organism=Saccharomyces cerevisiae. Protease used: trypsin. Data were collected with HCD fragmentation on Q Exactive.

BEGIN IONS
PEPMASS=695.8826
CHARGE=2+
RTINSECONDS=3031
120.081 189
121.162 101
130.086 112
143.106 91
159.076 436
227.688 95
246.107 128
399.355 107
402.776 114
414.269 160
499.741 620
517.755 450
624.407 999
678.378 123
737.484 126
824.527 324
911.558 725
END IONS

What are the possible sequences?
  TGSSFSSLPLGPIK - confident

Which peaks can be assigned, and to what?
624.41 y6; 911.56 y9; 159.08 b2; 824.53 y8; 120.08 immonium F; 414.27 y4; 246.11 b3; 737.48 y7; 130.09 y1-17

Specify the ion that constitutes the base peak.
Peak m/z 624.407 -> y6: the last 6 residues (PLGPIK), charge 1+.

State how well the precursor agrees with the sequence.
Calculated m/z: 695.8825; error: +0.2 ppm.